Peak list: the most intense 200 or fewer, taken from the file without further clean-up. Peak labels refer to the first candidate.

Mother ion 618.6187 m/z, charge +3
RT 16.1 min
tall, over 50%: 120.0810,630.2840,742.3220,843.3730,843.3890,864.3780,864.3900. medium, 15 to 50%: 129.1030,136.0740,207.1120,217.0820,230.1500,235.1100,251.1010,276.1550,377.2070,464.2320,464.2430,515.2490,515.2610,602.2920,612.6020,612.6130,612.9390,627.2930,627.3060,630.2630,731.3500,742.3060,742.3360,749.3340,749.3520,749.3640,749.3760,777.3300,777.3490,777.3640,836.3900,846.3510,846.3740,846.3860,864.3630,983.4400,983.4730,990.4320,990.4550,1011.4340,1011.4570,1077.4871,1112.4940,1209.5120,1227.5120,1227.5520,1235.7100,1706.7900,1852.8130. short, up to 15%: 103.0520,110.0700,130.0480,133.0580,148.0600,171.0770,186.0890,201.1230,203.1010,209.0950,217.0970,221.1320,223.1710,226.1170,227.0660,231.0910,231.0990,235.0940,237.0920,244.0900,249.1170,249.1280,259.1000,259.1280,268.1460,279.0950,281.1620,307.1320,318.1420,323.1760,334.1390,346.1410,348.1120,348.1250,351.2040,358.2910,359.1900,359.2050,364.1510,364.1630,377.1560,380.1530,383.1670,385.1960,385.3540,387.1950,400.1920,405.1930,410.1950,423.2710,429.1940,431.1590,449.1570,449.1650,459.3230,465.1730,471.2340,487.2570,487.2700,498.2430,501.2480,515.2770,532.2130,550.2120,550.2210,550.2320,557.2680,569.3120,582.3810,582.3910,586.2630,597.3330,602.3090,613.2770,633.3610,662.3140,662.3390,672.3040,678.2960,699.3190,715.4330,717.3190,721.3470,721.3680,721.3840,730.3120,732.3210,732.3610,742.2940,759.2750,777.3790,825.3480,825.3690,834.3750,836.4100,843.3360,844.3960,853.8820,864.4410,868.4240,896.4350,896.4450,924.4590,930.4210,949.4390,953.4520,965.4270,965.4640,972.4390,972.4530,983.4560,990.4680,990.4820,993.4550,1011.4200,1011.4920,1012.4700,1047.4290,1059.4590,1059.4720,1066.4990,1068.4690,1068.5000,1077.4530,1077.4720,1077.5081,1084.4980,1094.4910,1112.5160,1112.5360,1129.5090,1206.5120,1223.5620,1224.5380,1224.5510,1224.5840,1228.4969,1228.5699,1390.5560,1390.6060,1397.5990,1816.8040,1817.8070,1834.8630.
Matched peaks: y(1) +E (148.0600), y(2) +K (276.1550), y(3) +T (377.2070), y(4) +S (464.2320), y(5) +Y (627.2930), y(6) +D (742.3220), y(7) +T (843.3730), y(8) +F (990.4320), y(9) +S (1077.4720), y(10) +F (1224.5380), b(2) +DQ (244.0900), b(3) +R (400.1920), b(4) +T (501.2480), b(5) +E (630.2840), b(6) +F (777.3490), b(7) +S (864.3900), b(8) +F (1011.4570), b(9) +T (1112.4940), b(10) +D (1227.5120), b(11) +Y (1390.6060), b(14) +STK (1706.7900), b(14) 2+ (853.8820), y(1)-H2O (130.0480), y(2)-NH3 (259.1280), y(3)-H2O (359.1900), y(7)-H2O (825.3690), y(8)-H2O (972.4530), y(9)-H2O (1059.4590), y(10)-H2O (1206.5120), b(2)-NH3 (227.0660), b(3)-NH3 (383.1670), b(5)-NH3 2+ (307.1320), b(7)-H2O (846.3740), b(8)-H2O (993.4550), b(9)-H2O (1094.4910), b(10)-H2O (1209.5120), b(12)-H2O 2+ (730.3120), a(5) (602.2920), a(6) (749.3520), a(7) (836.3900), a(8) (983.4560), a(9) (1084.4980), precursor-H2O 3+ (612.6130), int TE-CO (203.1010), int FS-CO (207.1120), int TD (217.0820), int FS-H2O (217.0970), int TK (230.1500), int TE (231.0990), int FS (235.1100), int YS (251.1010), int DY (279.0950), int EFS-H2O (346.1410), int EFS (364.1510), int RTE (387.1950), int QRTE (515.2610), imm(F) (120.0810), imm(Y) (136.0740), precursor-H2O 3+ M+1 (612.9390), precursor-H2O 3+ M+2 (613.2770), b(8) M+1 (1012.4700), b(10) M+1 (1228.4969)
Call: DQRTEFSFTDYSTKE
Estimated confidence: confident
Other candidates: none found
Mods: none; Theoretical neutral mass: 1852.8115 Da; Intensity explained: 48%; Protein: Cochlin (COCH, O43405); Organism: Homo sapiens; Neutral mass: 1852.834 Da; Stretches of unproven order: D1-Q2

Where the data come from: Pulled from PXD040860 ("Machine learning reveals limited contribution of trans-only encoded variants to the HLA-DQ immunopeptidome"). The biological source of the sample is Homo sapiens. The spectra come from peptides that were not subjected to protease digestion. For these measurements the instrument was TripleTOF 5600.